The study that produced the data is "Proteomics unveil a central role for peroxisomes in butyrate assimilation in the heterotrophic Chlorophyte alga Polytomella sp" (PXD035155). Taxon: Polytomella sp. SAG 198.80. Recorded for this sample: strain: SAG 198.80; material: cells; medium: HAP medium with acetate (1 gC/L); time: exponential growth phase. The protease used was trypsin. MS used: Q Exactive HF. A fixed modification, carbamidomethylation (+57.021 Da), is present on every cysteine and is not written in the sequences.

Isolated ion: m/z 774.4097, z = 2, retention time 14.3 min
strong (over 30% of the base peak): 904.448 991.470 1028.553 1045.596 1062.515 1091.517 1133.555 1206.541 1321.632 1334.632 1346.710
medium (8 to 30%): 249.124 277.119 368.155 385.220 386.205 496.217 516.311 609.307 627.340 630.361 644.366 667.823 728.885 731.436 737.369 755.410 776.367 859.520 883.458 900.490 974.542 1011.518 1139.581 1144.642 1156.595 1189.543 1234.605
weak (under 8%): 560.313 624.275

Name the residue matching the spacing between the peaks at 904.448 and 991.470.
Gap: 87.022 | Match: serine (S) | Residue mass: 87.032

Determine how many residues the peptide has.
Its length is 15 residues.

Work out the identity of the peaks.
y5 = 560.313, y8 = 904.448, y9 = 991.470, y10 = 1062.515, y11 = 1133.555, y12 = 1234.605, y13 = 1321.632, b7 = 644.366, int NTGL = 386.205

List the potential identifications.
{"LLSTAASSQENTGLR": "very high"}

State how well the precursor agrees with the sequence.
By calculation the m/z is 774.4048, which means an error of +6.3 ppm.